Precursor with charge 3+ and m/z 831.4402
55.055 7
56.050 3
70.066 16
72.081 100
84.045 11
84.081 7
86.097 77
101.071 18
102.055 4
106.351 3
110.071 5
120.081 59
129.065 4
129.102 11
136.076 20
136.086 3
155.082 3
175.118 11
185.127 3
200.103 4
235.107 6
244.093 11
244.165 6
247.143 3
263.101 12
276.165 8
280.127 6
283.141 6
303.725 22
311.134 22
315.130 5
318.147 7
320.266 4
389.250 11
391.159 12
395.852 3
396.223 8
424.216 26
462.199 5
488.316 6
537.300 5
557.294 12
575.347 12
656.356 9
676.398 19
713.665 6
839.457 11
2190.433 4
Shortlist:
1) (-17.03)-QAGALLKEEGLVFDQAYTSVLTR 90%
Formula: C112H178N28O36 | Theoretical neutral mass: 2491.2959 Da | Precursor error: +1.2 ppm | From protein: 2,3-bisphosphoglycerate-dependent phosphoglycerate mutase (gpmA, A0A3F3HHC1) | Residues: 38-60 | Organism: Fructobacillus tropaeoli | Precursor neutral mass: 2491.299 Da | Order not fixed by the main ion series: Q1-A4, K7-A16
Identified fragments: y_1 (175.118) | y_2 (276.165) | y_3 (389.250) | y_4 (488.316) | y_5 (575.347) | y_6 (676.398) | y_7 (839.457) | b_4 (311.134) | b_5 (424.216) | b_6 (537.300) | a_1 (84.045) | a_2 (155.082) | a_4 (283.141) | a_5 (396.223) | internal-AG (129.065) | internal-AL (185.127) | internal-QA (200.103) | internal-AY (235.107) | internal-DQ (244.093) | internal-VF (247.143) | internal-FD (263.101) | internal-DQA (315.130) | internal-FDQ (391.159) | internal-FDQA (462.199) | Imm-V (72.081) | Imm-K-NH3 (84.081) | Imm-L/I (86.097) | Imm-Q (101.071) | Imm-E (102.055) | Imm-F (120.081) | Imm-Y (136.076)

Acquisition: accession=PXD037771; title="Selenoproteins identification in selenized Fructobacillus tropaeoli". The origin of the sample is Fructobacillus tropaeoli. Experimental condition: strain: CRL 2034; material: cell-free extract; medium: MRSf; time: 24 h growth; extract: size-exclusion chromatography selenium peak fraction, trypsin digest. Enzyme: trypsin. Instrument: Q Exactive HF, HCD.